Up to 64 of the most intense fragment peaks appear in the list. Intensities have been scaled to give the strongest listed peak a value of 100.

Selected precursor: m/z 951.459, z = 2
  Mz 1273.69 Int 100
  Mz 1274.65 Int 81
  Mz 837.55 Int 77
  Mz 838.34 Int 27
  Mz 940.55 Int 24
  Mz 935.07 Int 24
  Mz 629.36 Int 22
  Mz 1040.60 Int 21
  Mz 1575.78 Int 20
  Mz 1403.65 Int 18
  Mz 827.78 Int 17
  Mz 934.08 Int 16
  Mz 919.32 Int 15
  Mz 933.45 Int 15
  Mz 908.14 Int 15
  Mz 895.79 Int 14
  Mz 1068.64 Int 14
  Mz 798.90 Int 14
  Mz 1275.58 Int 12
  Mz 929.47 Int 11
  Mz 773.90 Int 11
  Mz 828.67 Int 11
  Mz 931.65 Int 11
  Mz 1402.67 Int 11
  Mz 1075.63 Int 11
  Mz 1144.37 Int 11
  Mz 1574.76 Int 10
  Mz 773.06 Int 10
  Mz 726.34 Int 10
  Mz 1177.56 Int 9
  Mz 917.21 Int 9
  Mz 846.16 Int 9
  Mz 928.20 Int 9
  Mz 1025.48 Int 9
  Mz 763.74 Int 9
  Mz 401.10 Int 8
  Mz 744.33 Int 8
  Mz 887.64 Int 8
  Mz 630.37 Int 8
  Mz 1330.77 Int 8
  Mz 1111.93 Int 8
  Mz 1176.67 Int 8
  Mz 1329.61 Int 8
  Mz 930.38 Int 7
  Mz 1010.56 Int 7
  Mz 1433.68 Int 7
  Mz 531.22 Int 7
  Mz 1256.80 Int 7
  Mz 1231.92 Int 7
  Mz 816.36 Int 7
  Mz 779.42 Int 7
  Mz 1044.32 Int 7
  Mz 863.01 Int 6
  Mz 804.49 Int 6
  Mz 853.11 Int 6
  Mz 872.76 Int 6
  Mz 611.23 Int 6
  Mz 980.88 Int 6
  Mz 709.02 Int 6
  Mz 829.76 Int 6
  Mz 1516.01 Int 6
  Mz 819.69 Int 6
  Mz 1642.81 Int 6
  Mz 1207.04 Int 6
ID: VEVDGEPTTFTLSYTDK - 99%
PTMs: none
Elemental formula: C84H128N18O32
Explained intensity: 38%
Bond coverage: 4 of 16
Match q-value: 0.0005
Fragment matches:
  Mz 1273.69 Int 100 y11
  Mz 1274.65 Int 81 y11 M+1
  Mz 837.55 Int 77 y15++
  Mz 838.34 Int 27 n/a
  Mz 940.55 Int 24 n/a
  Mz 935.07 Int 24 n/a
  Mz 629.36 Int 22 b6
  Mz 1040.60 Int 21 n/a
  Mz 1575.78 Int 20 n/a
  Mz 1403.65 Int 18 n/a
  Mz 827.78 Int 17 n/a
  Mz 934.08 Int 16 n/a
  Mz 919.32 Int 15 n/a
  Mz 933.45 Int 15 n/a
  Mz 908.14 Int 15 n/a
  Mz 895.79 Int 14 n/a
  Mz 1068.64 Int 14 n/a
  Mz 798.90 Int 14 n/a
  Mz 1275.58 Int 12 n/a
  Mz 929.47 Int 11 n/a
  Mz 773.90 Int 11 n/a
  Mz 828.67 Int 11 n/a
  Mz 931.65 Int 11 n/a
  Mz 1402.67 Int 11 y12
  Mz 1075.63 Int 11 y9 or b10
  Mz 1144.37 Int 11 n/a
  Mz 1574.76 Int 10 y14
  Mz 773.06 Int 10 n/a
  Mz 726.34 Int 10 b7 or y6
  Mz 1177.56 Int 9 n/a
  Mz 917.21 Int 9 n/a
  Mz 846.16 Int 9 n/a
  Mz 928.20 Int 9 n/a
  Mz 1025.48 Int 9 n/a
  Mz 763.74 Int 9 n/a
  Mz 401.10 Int 8 n/a
  Mz 744.33 Int 8 n/a
  Mz 887.64 Int 8 n/a
  Mz 630.37 Int 8 b6 M+1
  Mz 1330.77 Int 8 n/a
  Mz 1111.93 Int 8 n/a
  Mz 1176.67 Int 8 n/a
  Mz 1329.61 Int 8 n/a
  Mz 930.38 Int 7 n/a
  Mz 1010.56 Int 7 n/a
  Mz 1433.68 Int 7 n/a
  Mz 531.22 Int 7 n/a
  Mz 1256.80 Int 7 y11-NH3
  Mz 1231.92 Int 7 n/a
  Mz 816.36 Int 7 n/a
  Mz 779.42 Int 7 n/a
  Mz 1044.32 Int 7 n/a
  Mz 863.01 Int 6 n/a
  Mz 804.49 Int 6 n/a
  Mz 853.11 Int 6 n/a
  Mz 872.76 Int 6 n/a
  Mz 611.23 Int 6 b6-H2O
  Mz 980.88 Int 6 n/a
  Mz 709.02 Int 6 n/a
  Mz 829.76 Int 6 n/a
  Mz 1516.01 Int 6 n/a
  Mz 819.69 Int 6 n/a
  Mz 1642.81 Int 6 n/a
  Mz 1207.04 Int 6 n/a

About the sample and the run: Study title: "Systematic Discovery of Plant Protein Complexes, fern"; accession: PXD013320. The sample was sourced from Ceratopteris richardii. The sample: run type: fraction series; material: frond extract; extract: native extract, size exclusion chromatography. Digest: trypsin. Source instrument: Orbitrap Fusion. Fragment m/z values are accurate only to about 0.5.